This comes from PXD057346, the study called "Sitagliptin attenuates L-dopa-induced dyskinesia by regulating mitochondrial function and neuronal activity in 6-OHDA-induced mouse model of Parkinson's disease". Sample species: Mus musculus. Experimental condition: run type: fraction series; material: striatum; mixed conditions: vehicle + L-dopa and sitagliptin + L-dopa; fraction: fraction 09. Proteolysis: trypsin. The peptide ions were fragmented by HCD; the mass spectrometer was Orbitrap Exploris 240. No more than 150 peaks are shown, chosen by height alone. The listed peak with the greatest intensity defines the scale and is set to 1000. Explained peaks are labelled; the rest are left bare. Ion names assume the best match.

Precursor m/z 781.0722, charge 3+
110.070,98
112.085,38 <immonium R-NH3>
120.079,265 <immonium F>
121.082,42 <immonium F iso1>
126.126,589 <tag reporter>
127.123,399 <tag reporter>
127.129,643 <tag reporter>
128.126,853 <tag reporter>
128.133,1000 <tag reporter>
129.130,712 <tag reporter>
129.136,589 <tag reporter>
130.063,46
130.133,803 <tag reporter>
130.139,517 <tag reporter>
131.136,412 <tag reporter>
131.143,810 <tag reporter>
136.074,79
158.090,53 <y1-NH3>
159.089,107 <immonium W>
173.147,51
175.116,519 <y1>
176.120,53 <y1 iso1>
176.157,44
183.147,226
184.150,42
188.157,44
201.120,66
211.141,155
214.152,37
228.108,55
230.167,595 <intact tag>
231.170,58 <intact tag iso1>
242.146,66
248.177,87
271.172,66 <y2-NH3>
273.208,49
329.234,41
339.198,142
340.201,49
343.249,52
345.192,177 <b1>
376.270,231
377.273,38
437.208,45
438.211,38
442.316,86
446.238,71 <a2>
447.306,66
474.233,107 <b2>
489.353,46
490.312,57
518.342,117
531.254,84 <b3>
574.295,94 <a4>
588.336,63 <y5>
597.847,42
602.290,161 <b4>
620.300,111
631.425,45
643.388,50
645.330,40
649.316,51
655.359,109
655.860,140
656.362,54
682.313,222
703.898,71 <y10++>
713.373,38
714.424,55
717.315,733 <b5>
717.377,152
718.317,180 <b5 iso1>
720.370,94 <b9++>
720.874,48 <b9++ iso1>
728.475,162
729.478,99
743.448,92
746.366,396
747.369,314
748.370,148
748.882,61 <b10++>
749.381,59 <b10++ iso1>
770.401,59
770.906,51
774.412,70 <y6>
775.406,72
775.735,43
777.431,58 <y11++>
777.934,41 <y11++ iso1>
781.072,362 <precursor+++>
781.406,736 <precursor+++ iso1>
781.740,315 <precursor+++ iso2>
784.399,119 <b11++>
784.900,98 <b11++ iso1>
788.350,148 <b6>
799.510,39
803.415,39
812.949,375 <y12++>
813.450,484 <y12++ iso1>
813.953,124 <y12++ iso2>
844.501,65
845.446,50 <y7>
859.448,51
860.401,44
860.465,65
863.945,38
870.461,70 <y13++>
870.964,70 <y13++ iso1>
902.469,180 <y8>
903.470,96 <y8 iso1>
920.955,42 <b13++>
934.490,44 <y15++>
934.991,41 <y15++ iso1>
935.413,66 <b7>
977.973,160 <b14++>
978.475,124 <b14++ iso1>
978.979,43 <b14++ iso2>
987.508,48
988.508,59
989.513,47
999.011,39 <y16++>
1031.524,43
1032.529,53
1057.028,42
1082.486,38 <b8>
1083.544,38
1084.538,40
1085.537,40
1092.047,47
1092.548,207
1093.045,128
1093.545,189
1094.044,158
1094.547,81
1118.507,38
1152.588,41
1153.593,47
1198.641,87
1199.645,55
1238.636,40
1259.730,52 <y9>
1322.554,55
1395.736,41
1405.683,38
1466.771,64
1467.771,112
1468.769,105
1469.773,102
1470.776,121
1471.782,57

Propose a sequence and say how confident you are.
(tmt)-DEGAN(deam)AFFK(tmt)GAWSNVLR
How sure: almost certain

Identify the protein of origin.
ADP/ATP translocase 1 (Slc25a4, P48962), residues 264 to 280.